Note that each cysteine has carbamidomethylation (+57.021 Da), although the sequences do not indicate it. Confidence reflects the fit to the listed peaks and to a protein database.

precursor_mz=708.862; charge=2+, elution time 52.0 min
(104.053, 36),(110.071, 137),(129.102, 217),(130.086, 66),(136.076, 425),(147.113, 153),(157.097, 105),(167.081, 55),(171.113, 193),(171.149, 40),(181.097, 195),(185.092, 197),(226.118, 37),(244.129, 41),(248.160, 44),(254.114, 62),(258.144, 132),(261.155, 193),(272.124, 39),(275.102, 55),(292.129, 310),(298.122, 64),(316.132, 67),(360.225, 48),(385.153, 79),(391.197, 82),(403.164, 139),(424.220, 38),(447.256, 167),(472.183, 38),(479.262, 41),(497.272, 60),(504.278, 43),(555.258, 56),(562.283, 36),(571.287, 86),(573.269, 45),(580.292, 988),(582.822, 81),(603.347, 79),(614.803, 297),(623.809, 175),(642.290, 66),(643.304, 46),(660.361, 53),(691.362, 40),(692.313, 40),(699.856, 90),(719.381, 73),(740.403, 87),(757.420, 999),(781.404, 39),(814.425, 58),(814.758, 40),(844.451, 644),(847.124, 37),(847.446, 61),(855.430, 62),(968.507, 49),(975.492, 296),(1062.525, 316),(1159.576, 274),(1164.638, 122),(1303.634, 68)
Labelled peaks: {"147.11": "y1", "261.16": "y2", "360.23": "y3", "447.26": "y4", "603.35": "y6", "660.36": "y7", "757.42": "y8", "844.45": "y9", "975.49": "y10", "1062.53": "y11", "1159.58": "y12", "580.29": "y12^2", "623.81": "y13^2", "1303.63": "y14", "171.11": "b2", "258.14": "b3", "573.27": "b6", "129.10": "y1-H2O", "130.09": "y1-NH3", "244.13": "y2-NH3", "571.29": "y12-H2O^2", "614.80": "y13-H2O^2", "424.22": "b5-H2O", "555.26": "b6-H2O", "642.29": "b7-H2O", "699.86": "precursor-H2O^2", "157.10": "GV internal", "167.08": "SP-H2O internal", "185.09": "SP internal", "254.11": "SPS-H2O internal", "272.12": "SPS internal", "298.12": "PSM-H2O internal", "316.13": "PSM internal", "403.16": "SPSM internal", "497.27": "PGGVSV internal", "104.05": "M immonium"}
Top hit: LGSPSMSPGGVSVNK
Est. probability: 99%
Modified residues: none
Molecular formula: C59H101N17O21S
Share of listed intensity explained: 73%
Cleavages seen: 13 of 14
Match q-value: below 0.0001
Measured neutral mass: 1415.709 Da
Stretches of unproven order: G10-V11
Probably mixed in: YQVVADHKSEVHATTPVLDHVNAATK, 4+, precursor 708.37. Ions: y2 248.16, b2 292.13, b3 391.20, y5 504.28, y7 740.40, y8 855.43, y11 1164.64

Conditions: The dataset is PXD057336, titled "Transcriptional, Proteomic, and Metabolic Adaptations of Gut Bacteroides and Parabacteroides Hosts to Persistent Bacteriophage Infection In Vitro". The digestion used trypsin. Fragment spectra were generated by HCD and measured on Orbitrap Exploris 480.